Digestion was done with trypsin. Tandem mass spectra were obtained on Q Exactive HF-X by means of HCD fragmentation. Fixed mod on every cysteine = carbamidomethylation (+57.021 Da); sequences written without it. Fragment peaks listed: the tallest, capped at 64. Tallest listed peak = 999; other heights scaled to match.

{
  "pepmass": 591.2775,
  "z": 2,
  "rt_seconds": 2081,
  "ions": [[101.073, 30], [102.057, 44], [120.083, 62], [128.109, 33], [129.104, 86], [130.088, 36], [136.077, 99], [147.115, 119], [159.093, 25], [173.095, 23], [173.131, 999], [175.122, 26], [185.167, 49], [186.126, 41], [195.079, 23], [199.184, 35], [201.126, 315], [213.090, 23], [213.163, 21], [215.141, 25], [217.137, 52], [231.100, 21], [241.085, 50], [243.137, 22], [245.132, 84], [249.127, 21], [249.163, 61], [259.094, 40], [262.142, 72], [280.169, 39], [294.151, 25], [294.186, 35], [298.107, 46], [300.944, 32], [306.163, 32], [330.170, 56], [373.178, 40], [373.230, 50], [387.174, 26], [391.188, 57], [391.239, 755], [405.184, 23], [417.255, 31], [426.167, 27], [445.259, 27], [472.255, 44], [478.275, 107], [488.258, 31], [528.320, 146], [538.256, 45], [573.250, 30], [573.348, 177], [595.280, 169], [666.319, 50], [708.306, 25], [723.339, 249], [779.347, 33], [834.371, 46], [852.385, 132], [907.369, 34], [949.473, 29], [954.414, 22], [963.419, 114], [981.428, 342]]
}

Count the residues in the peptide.
Length: 11 residues.

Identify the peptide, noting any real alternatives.
SIEEGAGFEDK
Probability: 0.99

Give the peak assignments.
147.12 y1, 262.14 y2, 391.19 y3, 538.26 y4, 595.28 y5, 666.32 y6, 723.34 y7, 852.39 y8, 981.43 y9, 201.13 b2, 330.17 b3, 129.10 y1-H2O, 130.09 y1-NH3, 373.18 y3-H2O, 834.37 y8-H2O, 963.42 y9-H2O, 173.13 a2, 215.14 internal IE-CO, 231.10 internal EE-CO, 241.09 internal EE-H2O, 243.14 internal IE, 259.09 internal EE, 405.18 internal AGFE, 102.06 imm E, 120.08 imm F

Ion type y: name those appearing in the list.
y1, y2, y3, y4, y5, y6, y7, y8 and y9.

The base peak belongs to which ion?
m/z 173.131 is labelled a2, which refers to the first 2 residues (SI), charge 1+, minus CO.

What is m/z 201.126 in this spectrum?
m/z 201.126 is assigned as b2, that is, the first 2 residues (SI), charge 1+.

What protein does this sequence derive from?
M3 family oligoendopeptidase (RAK27_06750, A0AAW9JS55, Carnobacterium maltaromaticum), residues 539 to 549.